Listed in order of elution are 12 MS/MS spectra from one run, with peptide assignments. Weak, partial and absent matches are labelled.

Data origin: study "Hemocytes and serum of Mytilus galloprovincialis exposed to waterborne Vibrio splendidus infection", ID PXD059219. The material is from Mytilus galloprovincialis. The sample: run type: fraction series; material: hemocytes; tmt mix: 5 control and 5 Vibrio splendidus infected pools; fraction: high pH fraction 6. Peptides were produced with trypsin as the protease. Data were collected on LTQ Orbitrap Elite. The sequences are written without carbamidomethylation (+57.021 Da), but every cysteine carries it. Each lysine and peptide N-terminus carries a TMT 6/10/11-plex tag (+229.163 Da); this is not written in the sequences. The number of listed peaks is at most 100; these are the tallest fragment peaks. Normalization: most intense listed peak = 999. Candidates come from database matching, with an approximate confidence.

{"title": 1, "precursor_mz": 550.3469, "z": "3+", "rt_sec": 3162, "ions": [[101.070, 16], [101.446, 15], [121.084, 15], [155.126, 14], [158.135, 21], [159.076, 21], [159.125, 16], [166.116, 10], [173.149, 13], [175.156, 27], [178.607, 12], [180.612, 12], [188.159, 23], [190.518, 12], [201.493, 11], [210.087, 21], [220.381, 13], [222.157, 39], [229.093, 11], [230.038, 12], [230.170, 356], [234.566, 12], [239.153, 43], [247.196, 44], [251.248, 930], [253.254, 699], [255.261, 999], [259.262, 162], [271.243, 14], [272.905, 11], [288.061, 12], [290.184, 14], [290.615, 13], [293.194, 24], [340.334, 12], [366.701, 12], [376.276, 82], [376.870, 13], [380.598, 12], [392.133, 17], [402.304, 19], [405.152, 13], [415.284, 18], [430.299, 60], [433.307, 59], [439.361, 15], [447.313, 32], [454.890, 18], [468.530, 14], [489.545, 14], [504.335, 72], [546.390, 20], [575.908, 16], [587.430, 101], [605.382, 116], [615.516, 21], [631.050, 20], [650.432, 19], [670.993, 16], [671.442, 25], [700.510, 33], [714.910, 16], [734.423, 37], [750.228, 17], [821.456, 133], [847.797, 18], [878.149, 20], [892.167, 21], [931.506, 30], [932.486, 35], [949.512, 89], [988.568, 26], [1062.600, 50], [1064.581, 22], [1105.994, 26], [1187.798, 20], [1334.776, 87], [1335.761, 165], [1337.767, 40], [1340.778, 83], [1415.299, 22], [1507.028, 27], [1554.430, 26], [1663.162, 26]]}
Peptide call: KIQSETGAK 90%
What each peak is:
230.170	whole tag
821.456	y6
605.382	y4
587.430	b1
949.512	y7
376.276	y1
504.335	y3
1062.600	y8
734.423	y5
932.486	y7-NH3
700.510	b2
447.313	y2
931.506	y7-H2O
101.070	imm(Q)

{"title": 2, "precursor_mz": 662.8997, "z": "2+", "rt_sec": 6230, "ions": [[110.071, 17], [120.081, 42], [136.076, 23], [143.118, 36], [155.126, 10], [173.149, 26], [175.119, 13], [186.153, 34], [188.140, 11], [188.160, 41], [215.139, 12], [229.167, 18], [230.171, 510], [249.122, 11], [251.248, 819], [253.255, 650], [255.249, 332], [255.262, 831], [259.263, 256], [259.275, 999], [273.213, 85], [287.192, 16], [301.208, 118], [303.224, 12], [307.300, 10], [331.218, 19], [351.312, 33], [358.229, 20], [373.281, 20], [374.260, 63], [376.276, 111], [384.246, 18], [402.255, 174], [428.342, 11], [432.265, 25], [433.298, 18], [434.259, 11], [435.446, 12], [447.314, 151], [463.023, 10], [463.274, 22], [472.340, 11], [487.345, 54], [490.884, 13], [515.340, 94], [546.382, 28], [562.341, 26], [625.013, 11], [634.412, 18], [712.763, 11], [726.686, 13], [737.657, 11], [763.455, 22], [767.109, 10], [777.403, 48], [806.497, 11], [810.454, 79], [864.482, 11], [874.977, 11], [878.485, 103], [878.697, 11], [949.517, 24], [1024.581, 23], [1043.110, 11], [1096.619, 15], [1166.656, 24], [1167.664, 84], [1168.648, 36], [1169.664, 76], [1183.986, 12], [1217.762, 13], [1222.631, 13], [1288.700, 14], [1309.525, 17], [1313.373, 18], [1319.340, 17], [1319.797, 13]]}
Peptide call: ATIFTDAK 98%
What each peak is:
230.171	whole tag
402.255	b2
447.314	y2
301.208	b1
376.276	y1
878.485	b6
515.340	b3
273.213	a1
810.454	y5
374.260	a2
487.345	a3
120.081	imm(F)
562.341	y3
949.517	b7
1024.581	y7
763.455	b5
384.246	b2-H2O

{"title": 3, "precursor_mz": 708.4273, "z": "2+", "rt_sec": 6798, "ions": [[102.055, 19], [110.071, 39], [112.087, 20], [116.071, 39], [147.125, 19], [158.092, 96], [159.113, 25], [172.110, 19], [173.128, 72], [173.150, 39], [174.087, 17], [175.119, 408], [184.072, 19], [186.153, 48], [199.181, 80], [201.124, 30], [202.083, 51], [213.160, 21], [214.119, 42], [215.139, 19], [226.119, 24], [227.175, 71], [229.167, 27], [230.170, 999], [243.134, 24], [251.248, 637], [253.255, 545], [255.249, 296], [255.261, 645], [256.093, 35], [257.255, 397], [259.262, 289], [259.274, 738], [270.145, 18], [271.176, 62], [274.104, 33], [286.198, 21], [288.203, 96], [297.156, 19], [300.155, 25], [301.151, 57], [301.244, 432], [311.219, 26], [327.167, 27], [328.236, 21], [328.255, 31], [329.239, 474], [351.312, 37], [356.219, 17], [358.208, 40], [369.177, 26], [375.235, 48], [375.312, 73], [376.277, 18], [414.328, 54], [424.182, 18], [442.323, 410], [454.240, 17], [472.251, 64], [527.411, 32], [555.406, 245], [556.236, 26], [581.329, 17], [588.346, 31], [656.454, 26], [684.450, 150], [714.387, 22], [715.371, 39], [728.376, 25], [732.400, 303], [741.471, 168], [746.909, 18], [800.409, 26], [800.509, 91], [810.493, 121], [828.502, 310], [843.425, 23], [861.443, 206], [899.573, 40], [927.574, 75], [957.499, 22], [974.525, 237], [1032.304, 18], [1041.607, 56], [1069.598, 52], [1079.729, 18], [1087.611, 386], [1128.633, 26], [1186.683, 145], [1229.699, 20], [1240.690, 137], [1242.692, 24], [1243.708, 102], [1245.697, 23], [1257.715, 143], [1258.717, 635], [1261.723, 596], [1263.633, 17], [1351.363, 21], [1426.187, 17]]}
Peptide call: VLIEGSVNSLR 99%
What each peak is:
230.170	whole tag
329.239	b1
301.244	a1
442.323	b2
175.119	y1
1087.611	y10
828.502	b6
732.400	y7
555.406	b3
974.525	y9
861.443	y8
741.471	b5
684.450	b4
810.493	b6-H2O
288.203	y2
158.092	y1-NH3
800.509	a6
927.574	b7
472.251	y4-NH3
271.176	y2-NH3
301.151	internal SVN
1041.607	b8
414.328	a2
1069.598	y10-H2O
375.235	y3
899.573	a7
358.208	y3-NH3
715.371	y7-NH3
256.093	internal EGS-H2O
274.104	internal EGS
527.411	a3
588.346	y5
656.454	a4
300.155	internal IEG
843.425	y8-H2O
957.499	y9-NH3
714.387	y7-H2O
112.087	imm(R-NH3)
102.055	imm(E)
356.219	internal LIE

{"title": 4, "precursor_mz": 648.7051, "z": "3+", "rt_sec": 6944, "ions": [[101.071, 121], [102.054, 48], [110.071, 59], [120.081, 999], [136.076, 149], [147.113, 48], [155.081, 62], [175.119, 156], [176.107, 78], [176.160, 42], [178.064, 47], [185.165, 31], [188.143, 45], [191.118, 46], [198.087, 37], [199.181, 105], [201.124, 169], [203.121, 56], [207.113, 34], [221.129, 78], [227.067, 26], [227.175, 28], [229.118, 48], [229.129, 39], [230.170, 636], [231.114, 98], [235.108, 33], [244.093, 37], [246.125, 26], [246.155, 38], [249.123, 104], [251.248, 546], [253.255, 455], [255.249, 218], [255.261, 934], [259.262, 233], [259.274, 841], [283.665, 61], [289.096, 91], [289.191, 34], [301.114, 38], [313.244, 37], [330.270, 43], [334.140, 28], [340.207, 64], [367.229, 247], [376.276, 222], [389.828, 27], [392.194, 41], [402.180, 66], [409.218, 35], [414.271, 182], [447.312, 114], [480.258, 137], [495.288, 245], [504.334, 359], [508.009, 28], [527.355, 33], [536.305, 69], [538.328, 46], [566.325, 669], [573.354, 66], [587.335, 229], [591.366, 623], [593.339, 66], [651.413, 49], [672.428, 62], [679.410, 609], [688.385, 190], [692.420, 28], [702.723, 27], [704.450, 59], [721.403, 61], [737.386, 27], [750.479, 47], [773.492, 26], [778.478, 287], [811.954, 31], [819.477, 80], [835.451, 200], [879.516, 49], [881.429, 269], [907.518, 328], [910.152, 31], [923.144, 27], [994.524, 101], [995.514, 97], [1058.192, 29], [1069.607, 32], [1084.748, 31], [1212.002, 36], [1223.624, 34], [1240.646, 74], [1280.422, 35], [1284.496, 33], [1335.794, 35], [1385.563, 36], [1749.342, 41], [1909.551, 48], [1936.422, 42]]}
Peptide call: HQALVEFADISGAK 99%
What each peak is:
120.081	imm(F)
566.325	b3
230.170	whole tag
591.366	y4
679.410	b4
504.334	y3
907.518	b6
778.478	b5
367.229	b1
495.288	b2
376.276	y1
101.071	imm(Q)
447.312	y2
819.477	y6
1240.646	b9
573.354	y4-H2O
340.207	b4 2+
283.665	b3 2+
704.450	y5
110.071	imm(H)
651.413	a4
102.054	imm(E)
750.479	a5
538.328	a3
1223.624	b9-NH3
334.140	internal FAD

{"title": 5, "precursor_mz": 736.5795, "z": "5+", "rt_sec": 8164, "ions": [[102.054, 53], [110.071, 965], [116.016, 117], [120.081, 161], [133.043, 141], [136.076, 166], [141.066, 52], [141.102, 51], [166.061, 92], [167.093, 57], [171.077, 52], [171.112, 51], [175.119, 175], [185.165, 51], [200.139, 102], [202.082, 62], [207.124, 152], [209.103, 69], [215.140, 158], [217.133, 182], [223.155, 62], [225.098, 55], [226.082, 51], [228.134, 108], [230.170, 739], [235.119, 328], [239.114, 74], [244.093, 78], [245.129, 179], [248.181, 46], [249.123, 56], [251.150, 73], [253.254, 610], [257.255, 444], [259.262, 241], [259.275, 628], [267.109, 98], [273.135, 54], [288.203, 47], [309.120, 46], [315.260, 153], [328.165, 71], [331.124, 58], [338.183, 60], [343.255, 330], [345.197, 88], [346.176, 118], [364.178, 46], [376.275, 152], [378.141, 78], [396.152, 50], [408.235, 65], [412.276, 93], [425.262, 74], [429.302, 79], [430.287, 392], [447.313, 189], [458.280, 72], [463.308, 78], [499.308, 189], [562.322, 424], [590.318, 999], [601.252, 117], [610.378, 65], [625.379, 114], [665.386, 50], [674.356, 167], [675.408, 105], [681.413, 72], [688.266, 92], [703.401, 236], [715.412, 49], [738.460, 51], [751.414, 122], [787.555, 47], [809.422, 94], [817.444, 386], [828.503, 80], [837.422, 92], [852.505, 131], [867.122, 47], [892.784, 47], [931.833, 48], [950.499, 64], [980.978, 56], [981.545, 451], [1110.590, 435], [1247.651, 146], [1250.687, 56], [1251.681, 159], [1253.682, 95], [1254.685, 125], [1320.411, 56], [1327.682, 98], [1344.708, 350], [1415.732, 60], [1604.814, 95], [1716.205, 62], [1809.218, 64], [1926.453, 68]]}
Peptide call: ISCLNLGSNEYHPFTLTSAPHEENLSLHIR 99%
What each peak is:
590.318	b3
110.071	imm(H)
230.170	whole tag
981.545	y8
1110.590	y9
562.322	a3
430.287	b2
817.444	b5
1344.708	y11
343.255	b1
235.119	internal HP
703.401	b4
217.133	internal PF-CO
245.129	internal PF
175.119	y1
136.076	imm(Y)
120.081	imm(F)
215.140	internal TL
315.260	a1
207.124	internal HP-CO
1247.651	y10
133.043	imm(C(cam))
852.505	y7
346.176	internal PFT
625.379	y5
228.134	internal LN
675.408	a4
200.139	internal LN-CO
267.109	internal HE
1327.682	y11-NH3
412.276	b2-H2O
244.093	internal NE
378.141	internal HEE-H2O
425.262	y3
239.114	internal HE-CO
251.150	internal LH
328.165	internal PFT-H2O
408.235	y3-NH3
223.155	internal LH-CO
202.082	internal SN
1415.732	y12
338.183	internal SLH
331.124	internal SNE
249.123	internal FT
102.054	imm(E)
226.082	internal NE-H2O
171.112	internal LG
738.460	y6
396.152	internal HEE
288.203	y2

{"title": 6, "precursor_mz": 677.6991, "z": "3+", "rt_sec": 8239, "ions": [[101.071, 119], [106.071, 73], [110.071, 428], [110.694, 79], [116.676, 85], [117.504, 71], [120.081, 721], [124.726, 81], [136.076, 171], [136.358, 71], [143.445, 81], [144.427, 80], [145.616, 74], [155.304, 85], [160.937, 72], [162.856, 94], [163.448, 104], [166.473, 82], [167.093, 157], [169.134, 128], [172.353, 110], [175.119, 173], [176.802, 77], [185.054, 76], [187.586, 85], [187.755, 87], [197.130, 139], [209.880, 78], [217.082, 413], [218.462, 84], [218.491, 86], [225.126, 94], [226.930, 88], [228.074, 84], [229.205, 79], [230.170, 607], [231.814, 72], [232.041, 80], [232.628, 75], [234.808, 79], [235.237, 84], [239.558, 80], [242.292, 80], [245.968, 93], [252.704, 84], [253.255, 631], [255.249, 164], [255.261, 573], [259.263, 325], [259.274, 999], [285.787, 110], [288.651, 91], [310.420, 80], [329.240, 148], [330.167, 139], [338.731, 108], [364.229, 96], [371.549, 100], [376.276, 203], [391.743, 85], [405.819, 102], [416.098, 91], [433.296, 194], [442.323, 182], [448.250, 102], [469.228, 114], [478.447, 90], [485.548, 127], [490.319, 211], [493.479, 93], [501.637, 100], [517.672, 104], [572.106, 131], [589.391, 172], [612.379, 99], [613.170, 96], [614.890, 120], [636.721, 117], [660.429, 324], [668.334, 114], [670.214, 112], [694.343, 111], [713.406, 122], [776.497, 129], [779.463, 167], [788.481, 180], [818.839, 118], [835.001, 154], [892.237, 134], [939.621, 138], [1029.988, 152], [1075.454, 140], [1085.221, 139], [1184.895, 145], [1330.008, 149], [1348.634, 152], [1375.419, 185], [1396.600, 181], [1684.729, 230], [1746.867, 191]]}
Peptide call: VIFAQFSGSTDSEGK 90%
What each peak is:
120.081	imm(F)
230.170	whole tag
660.429	b4
376.276	y1
433.296	y2
442.323	b2
788.481	b5
589.391	b3
329.240	b1
101.071	imm(Q)

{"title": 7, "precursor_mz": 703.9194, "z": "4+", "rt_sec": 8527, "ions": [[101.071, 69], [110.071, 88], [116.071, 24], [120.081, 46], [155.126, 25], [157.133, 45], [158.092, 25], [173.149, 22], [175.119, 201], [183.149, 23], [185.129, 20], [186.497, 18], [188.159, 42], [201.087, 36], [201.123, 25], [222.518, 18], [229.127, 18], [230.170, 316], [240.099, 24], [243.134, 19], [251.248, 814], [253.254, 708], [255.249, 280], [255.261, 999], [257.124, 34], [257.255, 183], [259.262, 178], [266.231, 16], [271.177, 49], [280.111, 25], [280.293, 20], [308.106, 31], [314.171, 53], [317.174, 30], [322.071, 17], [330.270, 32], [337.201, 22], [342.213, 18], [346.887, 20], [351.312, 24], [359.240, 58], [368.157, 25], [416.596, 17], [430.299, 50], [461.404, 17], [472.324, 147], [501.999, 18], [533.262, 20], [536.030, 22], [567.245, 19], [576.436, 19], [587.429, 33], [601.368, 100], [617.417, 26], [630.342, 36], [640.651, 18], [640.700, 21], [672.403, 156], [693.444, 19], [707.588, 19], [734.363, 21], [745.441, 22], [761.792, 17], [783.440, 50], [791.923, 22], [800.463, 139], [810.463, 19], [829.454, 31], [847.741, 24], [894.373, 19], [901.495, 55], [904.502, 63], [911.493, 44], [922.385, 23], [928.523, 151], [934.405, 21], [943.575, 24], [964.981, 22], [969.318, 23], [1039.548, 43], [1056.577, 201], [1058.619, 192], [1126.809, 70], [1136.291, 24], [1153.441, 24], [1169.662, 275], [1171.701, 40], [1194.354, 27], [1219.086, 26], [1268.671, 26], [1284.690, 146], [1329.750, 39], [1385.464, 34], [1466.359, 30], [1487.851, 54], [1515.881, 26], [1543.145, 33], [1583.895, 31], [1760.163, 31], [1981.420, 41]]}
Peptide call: KLENDIKDLQQQAELAIR 99%
What each peak is:
230.170	whole tag
1169.662	y10
175.119	y1
1056.577	y9
1058.619	b5
672.403	y6
928.523	y8
472.324	y4
1284.690	y11
800.463	y7
601.368	y5
101.071	imm(Q)
359.240	y3
314.171	internal AEL
783.440	y7-NH3
271.177	y2-NH3
911.493	y8-NH3
1039.548	y9-NH3
1171.701	b6
587.429	b1
158.092	y1-NH3
342.213	y3-NH3

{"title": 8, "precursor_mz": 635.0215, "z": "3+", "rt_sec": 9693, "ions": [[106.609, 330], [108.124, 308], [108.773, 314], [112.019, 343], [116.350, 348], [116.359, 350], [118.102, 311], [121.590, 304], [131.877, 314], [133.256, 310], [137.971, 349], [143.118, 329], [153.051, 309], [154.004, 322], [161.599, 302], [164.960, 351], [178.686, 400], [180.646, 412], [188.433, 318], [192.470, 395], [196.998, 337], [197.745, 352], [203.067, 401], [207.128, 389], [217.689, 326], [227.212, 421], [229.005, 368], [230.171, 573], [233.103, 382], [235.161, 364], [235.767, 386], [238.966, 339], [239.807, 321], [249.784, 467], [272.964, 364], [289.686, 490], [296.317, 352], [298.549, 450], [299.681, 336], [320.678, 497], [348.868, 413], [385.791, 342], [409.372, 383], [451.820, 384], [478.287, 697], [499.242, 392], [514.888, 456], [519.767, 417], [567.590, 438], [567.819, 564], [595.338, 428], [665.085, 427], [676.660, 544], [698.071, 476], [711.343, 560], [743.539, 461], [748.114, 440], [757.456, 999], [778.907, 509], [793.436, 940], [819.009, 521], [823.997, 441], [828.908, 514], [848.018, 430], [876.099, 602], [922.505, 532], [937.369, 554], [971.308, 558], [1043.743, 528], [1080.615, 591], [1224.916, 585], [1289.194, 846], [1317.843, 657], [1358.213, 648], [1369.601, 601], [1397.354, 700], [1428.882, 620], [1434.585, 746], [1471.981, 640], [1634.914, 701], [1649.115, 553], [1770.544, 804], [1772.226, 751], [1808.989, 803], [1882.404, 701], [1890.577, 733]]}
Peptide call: FTISDQPQGIDALLR 60%
What each peak is:
757.456	y7
793.436	b5
478.287	b2
230.171	whole tag

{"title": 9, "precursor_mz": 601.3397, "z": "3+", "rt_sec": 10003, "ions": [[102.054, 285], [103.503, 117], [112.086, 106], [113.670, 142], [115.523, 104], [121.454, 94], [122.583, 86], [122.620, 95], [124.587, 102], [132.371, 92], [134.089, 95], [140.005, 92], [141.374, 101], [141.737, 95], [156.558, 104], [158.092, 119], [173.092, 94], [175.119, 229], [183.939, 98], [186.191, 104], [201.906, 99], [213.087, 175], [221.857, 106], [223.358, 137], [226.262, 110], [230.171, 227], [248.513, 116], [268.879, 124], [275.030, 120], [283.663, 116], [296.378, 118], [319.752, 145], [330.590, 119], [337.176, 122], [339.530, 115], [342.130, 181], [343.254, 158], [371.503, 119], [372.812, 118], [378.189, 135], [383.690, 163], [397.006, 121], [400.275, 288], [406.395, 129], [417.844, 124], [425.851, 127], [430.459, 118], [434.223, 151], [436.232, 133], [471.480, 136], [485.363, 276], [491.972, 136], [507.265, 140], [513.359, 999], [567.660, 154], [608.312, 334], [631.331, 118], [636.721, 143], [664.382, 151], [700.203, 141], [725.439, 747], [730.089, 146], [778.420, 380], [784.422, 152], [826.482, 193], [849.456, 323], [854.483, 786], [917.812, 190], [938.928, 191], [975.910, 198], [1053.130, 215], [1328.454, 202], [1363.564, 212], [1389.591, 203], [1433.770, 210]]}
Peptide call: LGLPDEVAGITAGFGR 99%
What each peak is:
513.359	b3
854.483	b6
725.439	b5
778.420	y8
608.312	y6
849.456	y9
400.275	b2
102.054	imm(E)
485.363	a3
175.119	y1
230.171	whole tag
826.482	a6
342.130	internal PDE
343.254	b1
507.265	y5
436.232	y4
158.092	y1-NH3
112.086	imm(R-NH3)

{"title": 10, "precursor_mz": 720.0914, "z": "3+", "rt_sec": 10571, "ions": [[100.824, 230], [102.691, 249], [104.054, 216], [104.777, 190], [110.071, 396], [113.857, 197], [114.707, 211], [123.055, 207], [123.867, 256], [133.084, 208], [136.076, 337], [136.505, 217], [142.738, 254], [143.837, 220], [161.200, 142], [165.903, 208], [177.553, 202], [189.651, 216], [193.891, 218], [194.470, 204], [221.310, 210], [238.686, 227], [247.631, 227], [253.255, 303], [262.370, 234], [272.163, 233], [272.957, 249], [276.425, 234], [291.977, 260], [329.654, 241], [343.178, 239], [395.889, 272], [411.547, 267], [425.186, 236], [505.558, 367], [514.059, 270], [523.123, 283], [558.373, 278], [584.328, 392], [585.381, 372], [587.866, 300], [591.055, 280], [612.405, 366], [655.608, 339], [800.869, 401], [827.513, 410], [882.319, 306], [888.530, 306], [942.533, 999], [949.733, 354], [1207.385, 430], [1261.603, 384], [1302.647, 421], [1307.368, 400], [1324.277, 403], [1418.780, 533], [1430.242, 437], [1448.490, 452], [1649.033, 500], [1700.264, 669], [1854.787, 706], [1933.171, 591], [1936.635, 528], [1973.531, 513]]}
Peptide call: ILELEDIYQSLHVK 90%
What each peak is:
942.533	b6
827.513	b5
110.071	imm(H)
585.381	b3
612.405	y3
136.076	imm(Y)

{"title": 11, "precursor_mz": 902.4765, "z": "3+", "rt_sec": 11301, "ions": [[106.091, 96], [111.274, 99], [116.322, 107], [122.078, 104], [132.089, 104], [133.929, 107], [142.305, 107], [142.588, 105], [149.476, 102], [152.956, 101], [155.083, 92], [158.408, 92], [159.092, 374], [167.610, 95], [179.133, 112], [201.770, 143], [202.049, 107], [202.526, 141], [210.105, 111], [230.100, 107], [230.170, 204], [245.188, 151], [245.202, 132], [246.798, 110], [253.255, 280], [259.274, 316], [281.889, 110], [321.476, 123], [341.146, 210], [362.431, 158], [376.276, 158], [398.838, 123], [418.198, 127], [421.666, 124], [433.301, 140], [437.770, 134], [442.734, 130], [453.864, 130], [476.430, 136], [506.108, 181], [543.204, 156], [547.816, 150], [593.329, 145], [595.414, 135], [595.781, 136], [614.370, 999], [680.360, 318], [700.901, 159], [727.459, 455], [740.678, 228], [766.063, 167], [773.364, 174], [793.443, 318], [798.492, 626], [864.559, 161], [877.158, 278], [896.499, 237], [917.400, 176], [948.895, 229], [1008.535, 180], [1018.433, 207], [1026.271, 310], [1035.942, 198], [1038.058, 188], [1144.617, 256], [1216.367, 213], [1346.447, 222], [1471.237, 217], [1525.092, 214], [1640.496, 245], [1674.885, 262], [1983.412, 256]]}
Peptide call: GVLDIAWCPQDSDLLLSCGK 90%
What each peak is:
614.370	b4
798.492	b6
727.459	b5
159.092	imm(W)
680.360	y4
793.443	y5
1144.617	b8
341.146	internal PQD
230.170	whole tag
376.276	y1
543.204	internal PQDSD
593.329	y3
433.301	y2

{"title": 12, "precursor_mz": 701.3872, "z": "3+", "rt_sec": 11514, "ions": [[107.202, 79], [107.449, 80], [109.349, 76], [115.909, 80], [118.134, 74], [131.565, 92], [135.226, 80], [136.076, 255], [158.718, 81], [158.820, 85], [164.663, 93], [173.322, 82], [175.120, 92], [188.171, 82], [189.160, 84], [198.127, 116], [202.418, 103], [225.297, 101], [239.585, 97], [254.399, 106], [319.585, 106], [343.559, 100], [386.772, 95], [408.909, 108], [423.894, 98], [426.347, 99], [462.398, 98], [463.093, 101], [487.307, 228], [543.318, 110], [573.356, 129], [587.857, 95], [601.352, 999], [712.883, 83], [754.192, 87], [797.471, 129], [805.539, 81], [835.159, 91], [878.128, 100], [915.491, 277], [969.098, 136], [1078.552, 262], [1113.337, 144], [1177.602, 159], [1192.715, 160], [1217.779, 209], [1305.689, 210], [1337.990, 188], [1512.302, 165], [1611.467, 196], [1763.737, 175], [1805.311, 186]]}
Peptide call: GISNPVQVYEAIENLAR 90%
What each peak is:
601.352	b4
915.491	y8
1078.552	y9
136.076	imm(Y)
487.307	b3
1305.689	y11
573.356	a4
797.471	b6
175.120	y1